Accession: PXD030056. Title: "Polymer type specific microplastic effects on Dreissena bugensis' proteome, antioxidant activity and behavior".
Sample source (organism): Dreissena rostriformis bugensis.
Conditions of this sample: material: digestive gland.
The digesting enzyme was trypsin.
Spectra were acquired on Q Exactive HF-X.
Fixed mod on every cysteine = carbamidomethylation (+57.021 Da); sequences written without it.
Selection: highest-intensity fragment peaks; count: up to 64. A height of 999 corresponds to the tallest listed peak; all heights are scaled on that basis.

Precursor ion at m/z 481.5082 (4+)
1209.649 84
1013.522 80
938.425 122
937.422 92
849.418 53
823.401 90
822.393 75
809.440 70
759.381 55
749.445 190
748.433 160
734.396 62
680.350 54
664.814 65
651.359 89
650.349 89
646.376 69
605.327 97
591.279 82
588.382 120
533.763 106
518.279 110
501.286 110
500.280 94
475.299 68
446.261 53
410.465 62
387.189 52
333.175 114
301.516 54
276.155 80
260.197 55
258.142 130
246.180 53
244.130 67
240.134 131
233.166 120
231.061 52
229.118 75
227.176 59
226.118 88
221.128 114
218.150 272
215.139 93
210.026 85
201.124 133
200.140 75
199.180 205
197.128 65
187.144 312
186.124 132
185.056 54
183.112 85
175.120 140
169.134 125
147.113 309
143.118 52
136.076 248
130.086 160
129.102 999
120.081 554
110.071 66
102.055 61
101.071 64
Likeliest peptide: ILDDEKPVGFYKIEEK [99%]
PTMs: none | Mass error: -0.0 ppm | Matched intensity: 42% | Bond coverage: 8 of 15 | Neutral mass: 1922.004 Da
Peak assignments:
mz,ion
102.055,E immonium
120.081,F immonium
129.102,y1-H2O
130.086,y1-NH3
136.076,Y immonium
147.113,y1
199.180,a2
227.176,b2
258.142,y2-H2O
276.155,y2
387.189,y3-H2O
518.279,y4
605.327,y10++
646.376,y5
809.440,y6
1013.522,y8
1209.649,y10